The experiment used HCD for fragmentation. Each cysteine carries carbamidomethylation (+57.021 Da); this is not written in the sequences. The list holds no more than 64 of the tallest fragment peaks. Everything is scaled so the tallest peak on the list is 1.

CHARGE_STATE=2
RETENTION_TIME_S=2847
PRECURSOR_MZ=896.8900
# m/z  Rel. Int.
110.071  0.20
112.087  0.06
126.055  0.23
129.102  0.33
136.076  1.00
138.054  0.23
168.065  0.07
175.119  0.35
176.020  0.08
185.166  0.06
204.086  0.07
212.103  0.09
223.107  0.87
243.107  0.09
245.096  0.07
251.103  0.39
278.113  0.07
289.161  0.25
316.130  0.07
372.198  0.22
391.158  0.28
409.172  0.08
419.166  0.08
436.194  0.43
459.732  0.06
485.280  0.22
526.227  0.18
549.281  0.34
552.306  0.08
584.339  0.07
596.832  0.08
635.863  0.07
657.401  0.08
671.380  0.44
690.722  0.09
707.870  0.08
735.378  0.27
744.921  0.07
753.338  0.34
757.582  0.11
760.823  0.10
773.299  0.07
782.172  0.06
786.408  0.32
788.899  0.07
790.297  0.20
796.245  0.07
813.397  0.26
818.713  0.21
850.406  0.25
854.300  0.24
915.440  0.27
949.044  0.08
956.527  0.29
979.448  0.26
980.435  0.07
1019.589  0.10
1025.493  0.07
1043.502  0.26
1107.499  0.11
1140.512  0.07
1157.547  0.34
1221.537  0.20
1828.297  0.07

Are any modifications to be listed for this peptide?
Yes, namely oxidation on M13.

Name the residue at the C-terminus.
Arginine, symbol R.

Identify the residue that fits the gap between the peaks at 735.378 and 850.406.
Gap: 115.028 | Match: aspartate (D) | Residue mass: 115.027

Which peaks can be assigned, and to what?
175.119 -> y1 +R | 289.161 -> y2 +N | 436.194 -> y3 +M[Oxidation] | 549.281 -> y4 +I | 735.378 -> y6 +SV | 850.406 -> y7 +D | 979.448 -> y8 +E | 1107.499 -> y9 +Q | 1221.537 -> y10 +N | 251.103 -> b2 +SY | 409.172 -> b4 +TG | 372.198 -> y3-CH4SO | 419.166 -> y3-NH3 | 485.280 -> y4-CH4SO | 671.380 -> y6-CH4SO | 786.408 -> y7-CH4SO | 1043.502 -> y9-CH4SO | 1157.547 -> y10-CH4SO | 391.158 -> b4-H2O | 223.107 -> a2 | 243.107 -> internal-NQ | 278.113 -> internal-YN | 112.087 -> R-NH3 immonium | 136.076 -> Y immonium

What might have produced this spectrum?
SYTGYNQEDSVIM[Oxidation]NR, probable, 90%

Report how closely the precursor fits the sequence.
The calculated value is m/z 896.8940, and the resulting error is -4.4 ppm.

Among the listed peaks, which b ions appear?
b2 and b4.

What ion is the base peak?
The annotation at m/z 136.076 is Y immonium, which stands for the immonium ion of tyrosine.